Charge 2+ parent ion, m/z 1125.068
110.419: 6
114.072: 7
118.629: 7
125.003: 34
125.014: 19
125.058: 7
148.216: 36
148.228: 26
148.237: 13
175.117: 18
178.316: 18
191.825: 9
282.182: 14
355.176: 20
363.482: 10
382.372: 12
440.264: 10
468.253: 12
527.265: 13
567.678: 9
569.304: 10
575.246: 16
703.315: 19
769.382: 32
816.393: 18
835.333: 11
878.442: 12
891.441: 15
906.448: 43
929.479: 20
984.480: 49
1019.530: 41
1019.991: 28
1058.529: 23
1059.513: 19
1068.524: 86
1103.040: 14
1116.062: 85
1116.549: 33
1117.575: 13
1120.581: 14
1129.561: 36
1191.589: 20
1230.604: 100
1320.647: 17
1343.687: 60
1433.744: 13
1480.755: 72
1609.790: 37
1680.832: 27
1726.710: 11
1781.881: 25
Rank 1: IPAWTAEHLTAELLQNGGGDR
Probability correct: 99%
Modifications: none; Bond coverage: 16 of 20; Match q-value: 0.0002; Neutral mass: 2248.121 Da; Order not shown by the fragments: N16-D20
Fragment matches: y12 (1230.60); y20^2 (1068.52); precursor-H2O^2 (1116.06); y14 (1480.76); y13 (1343.69); y18^2 (984.48); b8 (906.45); b9 (1019.53); y15 (1609.79); y11 (1129.56); precursor-NH3^2 (1116.55); b7 (769.38); y19^2 (1019.99); y16 (1680.83); y17 (1781.88); y10 (1058.53); internal-PAW (355.18); y9 (929.48); y7 (703.32); y20-H2O^2 (1059.51); y8 (816.39); y1 (175.12); b12 (1320.65); y6 (575.25); y17^2 (891.44); b3 (282.18); b10 (1120.58); b13 (1433.74); b4 (468.25); b5 (569.30); a4 (440.26)

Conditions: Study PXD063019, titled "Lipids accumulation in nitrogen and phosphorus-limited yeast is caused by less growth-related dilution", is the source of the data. Species in the dataset: Yarrowia lipolytica and Rhodotorula toruloides. The sample: strain: IFO0880; material: cells; method: label-free data-dependent acquisition, Orbitrap Fusion Lumos. Protein cleavage by trypsin. Note that fragmentation was by HCD.